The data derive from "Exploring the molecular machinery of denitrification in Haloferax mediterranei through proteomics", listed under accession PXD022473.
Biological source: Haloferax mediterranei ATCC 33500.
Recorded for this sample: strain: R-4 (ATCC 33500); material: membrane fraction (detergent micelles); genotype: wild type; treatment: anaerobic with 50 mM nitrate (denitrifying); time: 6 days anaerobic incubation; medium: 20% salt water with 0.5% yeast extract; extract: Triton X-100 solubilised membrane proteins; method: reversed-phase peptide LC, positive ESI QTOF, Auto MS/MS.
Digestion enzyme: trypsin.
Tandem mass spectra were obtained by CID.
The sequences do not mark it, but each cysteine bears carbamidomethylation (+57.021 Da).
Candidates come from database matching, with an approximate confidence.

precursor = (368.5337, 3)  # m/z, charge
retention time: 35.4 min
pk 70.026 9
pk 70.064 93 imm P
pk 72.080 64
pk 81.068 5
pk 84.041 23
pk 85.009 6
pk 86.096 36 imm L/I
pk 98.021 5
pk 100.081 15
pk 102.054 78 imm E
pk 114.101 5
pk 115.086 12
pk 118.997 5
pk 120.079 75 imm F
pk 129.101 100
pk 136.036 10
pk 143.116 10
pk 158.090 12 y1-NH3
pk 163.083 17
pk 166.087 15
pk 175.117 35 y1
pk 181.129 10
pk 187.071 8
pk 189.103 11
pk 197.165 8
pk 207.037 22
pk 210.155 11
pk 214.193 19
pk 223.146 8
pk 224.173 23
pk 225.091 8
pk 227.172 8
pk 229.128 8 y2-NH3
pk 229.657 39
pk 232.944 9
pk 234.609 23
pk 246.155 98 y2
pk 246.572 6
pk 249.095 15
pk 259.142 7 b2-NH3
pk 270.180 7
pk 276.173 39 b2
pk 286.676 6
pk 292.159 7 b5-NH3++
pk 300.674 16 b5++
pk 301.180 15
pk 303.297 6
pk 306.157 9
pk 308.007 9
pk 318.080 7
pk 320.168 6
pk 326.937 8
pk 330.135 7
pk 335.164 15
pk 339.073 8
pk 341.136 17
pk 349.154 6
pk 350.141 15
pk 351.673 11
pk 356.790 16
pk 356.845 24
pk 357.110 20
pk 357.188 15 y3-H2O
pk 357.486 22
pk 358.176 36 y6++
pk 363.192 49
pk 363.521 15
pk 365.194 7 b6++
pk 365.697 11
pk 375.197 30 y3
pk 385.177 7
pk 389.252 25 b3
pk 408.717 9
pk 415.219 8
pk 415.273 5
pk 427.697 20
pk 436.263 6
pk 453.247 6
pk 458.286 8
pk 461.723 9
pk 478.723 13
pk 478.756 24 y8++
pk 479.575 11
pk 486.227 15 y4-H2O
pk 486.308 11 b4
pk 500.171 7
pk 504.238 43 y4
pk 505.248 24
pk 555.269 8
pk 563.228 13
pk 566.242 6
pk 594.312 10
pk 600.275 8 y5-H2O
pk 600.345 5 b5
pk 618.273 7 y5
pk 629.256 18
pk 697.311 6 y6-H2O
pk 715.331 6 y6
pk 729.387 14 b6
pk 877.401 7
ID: FKIPNEEAR
Probability: 99%
Alternatives: n/a
Modifications: none; Elemental formula: C49H78N14O15; Precursor error: +2.0 ppm; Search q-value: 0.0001; Protein match: DUF7115 domain-containing protein (HFX_2532, I3R7K4); Residues: 177-185; Taxon: Haloferax mediterranei; Observed mass: 1102.579 Da